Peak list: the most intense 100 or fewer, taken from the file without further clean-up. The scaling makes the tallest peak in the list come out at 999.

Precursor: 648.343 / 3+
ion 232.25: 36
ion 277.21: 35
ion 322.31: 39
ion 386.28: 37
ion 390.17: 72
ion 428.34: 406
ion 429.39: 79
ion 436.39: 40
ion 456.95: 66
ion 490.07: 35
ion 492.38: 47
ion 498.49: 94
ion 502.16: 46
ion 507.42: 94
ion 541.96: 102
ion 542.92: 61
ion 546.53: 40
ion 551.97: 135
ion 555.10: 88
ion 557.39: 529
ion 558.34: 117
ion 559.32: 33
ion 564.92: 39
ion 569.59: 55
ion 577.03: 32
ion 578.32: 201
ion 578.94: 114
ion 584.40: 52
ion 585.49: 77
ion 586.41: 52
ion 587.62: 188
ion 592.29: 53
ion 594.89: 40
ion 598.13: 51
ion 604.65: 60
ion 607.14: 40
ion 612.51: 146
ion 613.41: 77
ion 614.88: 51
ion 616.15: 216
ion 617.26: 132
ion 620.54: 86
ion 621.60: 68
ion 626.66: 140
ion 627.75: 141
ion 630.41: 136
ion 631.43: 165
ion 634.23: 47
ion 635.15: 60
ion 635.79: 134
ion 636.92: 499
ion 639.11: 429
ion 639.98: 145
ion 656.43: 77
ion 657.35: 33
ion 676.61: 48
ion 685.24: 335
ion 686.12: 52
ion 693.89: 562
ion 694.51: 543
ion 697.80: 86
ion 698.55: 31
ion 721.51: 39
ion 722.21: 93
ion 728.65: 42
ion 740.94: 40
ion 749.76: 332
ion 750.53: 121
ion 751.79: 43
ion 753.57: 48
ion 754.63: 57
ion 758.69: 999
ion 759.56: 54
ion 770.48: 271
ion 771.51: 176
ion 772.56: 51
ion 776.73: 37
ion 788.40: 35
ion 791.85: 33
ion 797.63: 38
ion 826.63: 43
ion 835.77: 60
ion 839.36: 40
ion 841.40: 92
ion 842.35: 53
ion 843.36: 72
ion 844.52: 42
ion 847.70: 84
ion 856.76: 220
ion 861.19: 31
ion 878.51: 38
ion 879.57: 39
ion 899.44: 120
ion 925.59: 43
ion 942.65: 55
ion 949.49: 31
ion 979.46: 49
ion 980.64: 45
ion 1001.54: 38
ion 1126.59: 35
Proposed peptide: KAAADTTLASATANVEPVGR
Match probability: 0.99
Theoretical neutral mass: 1942.0120 Da
Bonds covered: 8 of 19
Taxon: Magallana gigas
Precursor neutral mass: 1942.007 Da
Residues the ladder does not order: K1-S10, P17-V18, G19-R20
Peak annotations: y2 (232.25), y4 (428.34), y4 iso1 (429.39), y10-18^2+ (498.49), y10^2+ (507.42), y11-18^2+ (541.96), b12^2+ (551.97), y5 (557.39), b13^2+ (587.62), a7 (631.43), y6 (656.43), y6 iso1 (657.35), b16^2+ (758.69), y7 (770.48), y8 (841.40), y8 iso1 (842.35), b18-18^2+ (847.70), b18^2+ (856.76), y9 (942.65), b11 (1001.54)

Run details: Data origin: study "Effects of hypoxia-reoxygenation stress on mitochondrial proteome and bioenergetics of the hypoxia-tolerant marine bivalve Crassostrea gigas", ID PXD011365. The sample was taken from Magallana gigas. Sample details: material: gill mitochondria. Proteins were proteolysed with trypsin. Fragmented using CID. Fragment masses are of low resolution, good to about 0.5 m/z.